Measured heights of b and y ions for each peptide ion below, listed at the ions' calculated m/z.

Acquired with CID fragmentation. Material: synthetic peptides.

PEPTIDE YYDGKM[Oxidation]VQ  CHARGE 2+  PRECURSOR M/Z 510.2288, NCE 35
> 873.381 19 <b7>
> 856.387 5 <y7>
> 774.313 2 <b6>
> 693.324 100 <y6>
> 578.297 16 <y5>
> 521.275 1 <y4>
> 442.161 12 <b3>
> 428.697 4 <y7^2>
> 327.134 32 <b2>
> 246.145 1 <y2>
> 147.076 2 <y1>

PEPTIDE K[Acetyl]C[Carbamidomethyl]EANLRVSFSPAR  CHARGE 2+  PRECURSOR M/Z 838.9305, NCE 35
> 1502.742 37 <b13>
> 1431.705 2 <b12>
> 1334.652 47 <b11>
> 1247.620 21 <b10>
> 1217.675 3 <y11>
> 1100.552 10 <b9>
> 1032.595 5 <y9>
> 1013.520 11 <b8>
> 919.511 3 <y8>
> 914.451 20 <b7>
> 763.410 41 <y7>
> 758.350 10 <b6>
> 753.878 7 <y13^2>
> 751.875 2 <b13^2>
> 716.356 2 <b12^2>
> 673.862 13 <y12^2>
> 667.830 4 <b11^2>
> 664.341 47 <y6>
> 645.266 4 <b5>
> 624.314 2 <b10^2>
> 609.341 100 <y11^2>
> 577.309 13 <y5>
> 573.823 5 <y10^2>
> 550.779 1 <b9^2>
> 531.223 7 <b4>
> 516.801 5 <y9^2>
> 507.263 1 <b8^2>
> 460.186 11 <b3>
> 457.729 4 <b7^2>
> 430.241 28 <y4>
> 382.208 2 <y7^2>
> 343.209 12 <y3>
> 331.143 12 <b2>

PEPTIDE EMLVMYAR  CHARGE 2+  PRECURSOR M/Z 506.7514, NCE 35
> 752.412 12 <y6>
> 639.328 19 <y5>
> 604.283 2 <b5>
> 540.260 100 <y4>
> 473.243 6 <b4>
> 409.219 37 <y3>
> 376.710 5 <y6^2>
> 374.174 5 <b3>
> 261.090 4 <b2>
> 246.156 16 <y2>
> 175.119 2 <y1>

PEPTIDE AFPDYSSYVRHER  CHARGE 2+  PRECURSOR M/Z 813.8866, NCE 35
> 1452.654 12 <b12>
> 1408.660 1 <y11>
> 1323.612 3 <b11>
> 1186.553 4 <b10>
> 1033.517 2 <y8>
> 946.485 1 <y7>
> 859.453 1 <y6>
> 778.368 9 <y12^2>
> 768.320 3 <b7>
> 726.831 1 <b12^2>
> 704.834 28 <y11^2>
> 696.390 18 <y5>
> 656.307 2 <y10^2>
> 598.794 100 <y9^2>
> 597.322 2 <y4>
> 517.262 3 <y8^2>
> 473.746 2 <y7^2>
> 441.220 9 <y3>
> 430.230 2 <y6^2>
> 304.162 1 <y2>